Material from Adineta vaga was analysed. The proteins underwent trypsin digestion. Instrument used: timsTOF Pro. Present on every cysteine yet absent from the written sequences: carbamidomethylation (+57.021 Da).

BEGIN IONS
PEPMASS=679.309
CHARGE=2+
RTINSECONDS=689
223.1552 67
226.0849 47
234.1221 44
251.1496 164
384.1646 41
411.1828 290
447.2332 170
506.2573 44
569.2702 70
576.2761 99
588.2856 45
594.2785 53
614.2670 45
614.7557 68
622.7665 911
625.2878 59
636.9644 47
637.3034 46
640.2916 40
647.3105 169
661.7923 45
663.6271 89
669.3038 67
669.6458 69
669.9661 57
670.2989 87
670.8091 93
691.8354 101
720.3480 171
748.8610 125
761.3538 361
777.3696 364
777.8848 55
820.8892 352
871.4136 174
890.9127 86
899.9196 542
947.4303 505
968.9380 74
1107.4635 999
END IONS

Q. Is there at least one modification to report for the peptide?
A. No.

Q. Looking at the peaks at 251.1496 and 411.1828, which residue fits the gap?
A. gap=160.0332; residue=cysteine (C) with carbamidomethylation; residue mass=160.0306

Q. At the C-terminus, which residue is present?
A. That is arginine (R).

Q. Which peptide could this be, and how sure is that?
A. IHCWNAETGNR
Confidence in the match: secure, 99%

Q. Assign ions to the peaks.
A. y4 447.2332, y5 576.2761, y6 647.3105, y7 761.3538, y8 947.4303, y9 1107.4635, y10^2+ 622.7665, b2 251.1496, b3 411.1828, a2 223.1552, p-H2O^2+ 670.2989

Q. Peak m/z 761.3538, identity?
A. Ion: y7. m/z: 761.3538. Corresponds to the last 7 residues (NAETGNR), charge 1+.

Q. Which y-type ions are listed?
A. y4, y5, y6, y7, y8, y9 and y10.

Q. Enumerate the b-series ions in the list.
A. b2 and b3.

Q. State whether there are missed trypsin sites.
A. No.